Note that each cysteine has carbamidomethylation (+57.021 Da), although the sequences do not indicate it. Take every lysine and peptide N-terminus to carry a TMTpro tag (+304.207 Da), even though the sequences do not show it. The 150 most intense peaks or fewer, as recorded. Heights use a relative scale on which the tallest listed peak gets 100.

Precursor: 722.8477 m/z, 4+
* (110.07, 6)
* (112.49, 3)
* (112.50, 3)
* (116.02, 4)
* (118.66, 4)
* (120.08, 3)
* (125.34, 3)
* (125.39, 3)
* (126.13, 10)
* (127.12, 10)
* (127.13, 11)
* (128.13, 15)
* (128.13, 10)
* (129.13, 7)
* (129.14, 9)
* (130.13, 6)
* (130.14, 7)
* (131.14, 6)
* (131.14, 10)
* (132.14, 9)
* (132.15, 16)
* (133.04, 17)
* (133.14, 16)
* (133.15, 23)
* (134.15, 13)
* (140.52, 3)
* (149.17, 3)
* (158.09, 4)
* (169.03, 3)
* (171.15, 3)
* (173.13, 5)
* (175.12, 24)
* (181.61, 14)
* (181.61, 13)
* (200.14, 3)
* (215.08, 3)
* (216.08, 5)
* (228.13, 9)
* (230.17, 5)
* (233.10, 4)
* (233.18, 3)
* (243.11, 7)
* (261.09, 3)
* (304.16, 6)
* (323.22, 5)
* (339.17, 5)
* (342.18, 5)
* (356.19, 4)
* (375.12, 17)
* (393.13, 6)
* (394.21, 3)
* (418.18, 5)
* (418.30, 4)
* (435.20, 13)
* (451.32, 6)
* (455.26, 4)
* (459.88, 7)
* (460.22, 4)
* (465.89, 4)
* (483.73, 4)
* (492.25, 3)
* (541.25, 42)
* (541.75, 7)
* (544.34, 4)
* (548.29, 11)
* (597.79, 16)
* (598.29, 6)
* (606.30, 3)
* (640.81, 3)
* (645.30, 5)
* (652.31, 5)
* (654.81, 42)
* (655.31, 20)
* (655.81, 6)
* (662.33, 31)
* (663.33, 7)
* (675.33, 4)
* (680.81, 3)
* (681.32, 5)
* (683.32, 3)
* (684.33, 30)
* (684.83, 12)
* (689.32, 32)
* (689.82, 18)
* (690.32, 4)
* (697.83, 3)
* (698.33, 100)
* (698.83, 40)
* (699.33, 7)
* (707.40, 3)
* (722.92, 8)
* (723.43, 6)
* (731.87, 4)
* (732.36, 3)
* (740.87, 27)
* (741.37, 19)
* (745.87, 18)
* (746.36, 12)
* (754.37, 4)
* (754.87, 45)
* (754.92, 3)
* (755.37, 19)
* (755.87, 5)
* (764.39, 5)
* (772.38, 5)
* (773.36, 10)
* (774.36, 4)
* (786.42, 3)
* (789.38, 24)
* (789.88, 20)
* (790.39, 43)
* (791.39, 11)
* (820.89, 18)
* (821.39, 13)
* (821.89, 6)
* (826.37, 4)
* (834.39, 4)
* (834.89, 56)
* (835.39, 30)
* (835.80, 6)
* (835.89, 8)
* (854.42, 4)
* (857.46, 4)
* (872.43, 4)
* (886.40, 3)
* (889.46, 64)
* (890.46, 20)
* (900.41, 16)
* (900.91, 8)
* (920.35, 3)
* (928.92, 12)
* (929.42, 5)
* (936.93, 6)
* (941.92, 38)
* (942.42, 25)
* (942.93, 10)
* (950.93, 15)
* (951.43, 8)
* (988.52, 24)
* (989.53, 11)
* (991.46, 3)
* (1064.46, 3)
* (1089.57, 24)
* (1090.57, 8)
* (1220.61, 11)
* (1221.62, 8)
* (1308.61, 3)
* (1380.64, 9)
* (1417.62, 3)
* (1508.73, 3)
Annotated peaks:
y1+	175.12
y2+	304.16
y3+	435.20
y4+	548.29
y5+	662.33
y6+	790.39
y7+	889.46
y8+	988.52
y9+	1089.57
y10+	1220.61
y11+	1380.64
b3+	681.32
b5++	483.73
b6++	541.25
b7++	597.79
b8+	1308.61
b8++	654.81
b9++	698.33
b10+	1508.73
b10++	754.87
b11++	834.89
b12++	900.41
b13++	950.93
y1-NH3+	158.09
y3-NH3+	418.18
y5-NH3+	645.30
y6-H2O+	772.38
y6-NH3+	773.36
y7-NH3+	872.43
b6-NH3+	1064.46
b9-H2O++	689.32
b10-H2O++	745.87
b11-NH3++	826.37
b13-H2O++	941.92
b14-H2O++	991.46
IN-CO internal	200.14
MT-H2O internal	215.08
IN internal	228.13
MT internal	233.10
QN internal	243.11
ME internal	261.09
VQN internal	342.18
QNL internal	356.19
CMT-H2O internal	375.12
CMT internal	393.13
VQNL internal	455.26
Imm-C(cam)	133.04
reporter	126.13
reporter	127.12
reporter	127.13
reporter	128.13
reporter	128.13
reporter	129.13
reporter	129.14
reporter	130.13
reporter	130.14
reporter	131.14
reporter	131.14
reporter	132.14
reporter	132.15
reporter	133.14
reporter	133.15
reporter	134.15
b6++ M+1	541.75
b7++ M+1	598.29
b8++ M+1	655.31
b8++ M+2	655.81
y5+ M+1	663.33
b9-H2O++ M+1	689.82
b9-H2O++ M+2	690.32
b9++ M+1	698.83
b9++ M+2	699.33
b10-H2O++ M+1	746.36
b10++ M+1	755.37
b10++ M+2	755.87
y6-NH3+ M+1	774.36
y6+ M+1	791.39
b11++ M+1	835.39
b11++ M+2	835.89
y7+ M+1	890.46
b12++ M+1	900.91
b13-H2O++ M+1	942.42
b13-H2O++ M+2	942.93
b13++ M+1	951.43
y8+ M+1	989.53
y9+ M+1	1090.57
y10+ M+1	1221.62
Peptide call: CTDREDINSLCMTVVQNLMER
How sure: 99%
Alternative assignments: n/a
PTMs: only the fixed ones; Molecular formula: C110[13C]7H199N33[15N]2O41S4; Share of listed intensity explained: 76%; Source protein: Hydroxymethylglutaryl-CoA synthase, cytoplasmic (HMGCS1, Q01581); Organism: Homo sapiens; Precursor neutral mass: 2887.362 Da; Cleavage: one end was not made by the enzyme

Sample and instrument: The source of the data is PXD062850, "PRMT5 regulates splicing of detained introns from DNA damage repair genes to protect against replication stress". The sample originates from Homo sapiens. Recorded for this sample: material: Merkel cell carcinoma cells. The peptides come from proteins digested with trypsin. Acquisition details: instrument Orbitrap Eclipse, fragmentation HCD.